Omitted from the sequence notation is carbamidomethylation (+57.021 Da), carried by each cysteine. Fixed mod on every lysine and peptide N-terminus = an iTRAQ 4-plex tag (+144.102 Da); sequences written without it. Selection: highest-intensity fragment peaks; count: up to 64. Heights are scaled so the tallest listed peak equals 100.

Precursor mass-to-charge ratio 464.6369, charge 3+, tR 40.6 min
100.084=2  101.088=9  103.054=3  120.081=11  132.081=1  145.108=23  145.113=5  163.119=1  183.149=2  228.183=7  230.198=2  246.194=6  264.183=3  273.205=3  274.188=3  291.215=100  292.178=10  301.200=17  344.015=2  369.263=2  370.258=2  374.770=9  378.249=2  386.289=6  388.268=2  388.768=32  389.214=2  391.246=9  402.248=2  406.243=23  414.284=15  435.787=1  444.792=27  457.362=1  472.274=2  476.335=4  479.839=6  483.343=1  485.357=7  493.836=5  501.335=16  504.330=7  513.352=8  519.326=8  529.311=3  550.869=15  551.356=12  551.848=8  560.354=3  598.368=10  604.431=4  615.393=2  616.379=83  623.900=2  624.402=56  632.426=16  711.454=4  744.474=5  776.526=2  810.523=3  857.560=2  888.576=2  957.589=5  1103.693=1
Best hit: FVIKPIDK (confidence 0.99)
Modifications: only the fixed ones | Mass error: -1.8 ppm | Explained intensity: 64% | Backbone bonds with an ion: 7 of 7
Peak annotations:
120.081	immonium F
145.108	cleaved tag
264.183	a1
273.205	y1-18
274.188	y1-17
291.215	y1
292.178	b1
370.258	int KP
386.289	int IK
388.768	b4^2+
389.214	y2-17
391.246	b2
406.243	y2
435.787	y5-18^2+
444.792	y5^2+
476.335	a3
483.343	int IKP
485.357	int VIK
493.836	b6^2+
501.335	y6^2+
504.330	b3
519.326	y3
550.869	y7^2+
598.368	y4-18
616.379	y4
776.526	b4
888.576	y5

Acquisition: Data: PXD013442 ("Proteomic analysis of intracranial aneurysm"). The material is from Homo sapiens. Pooled tissue disrupted in liquid nitrogen, lysed in 0.5% SDS/100 mM TEAB, BCA assay; serum pooled and depleted with MARS-14 column; iTRAQ labelling; LC-MS/MS on LTQ Orbitrap. Sample conditions: material: brain vessel tissue; groups in itraq mix: control and three intracranial aneurysm subgroups (pooled). Digested with trypsin. Note that the data were acquired on LTQ Orbitrap with HCD fragmentation.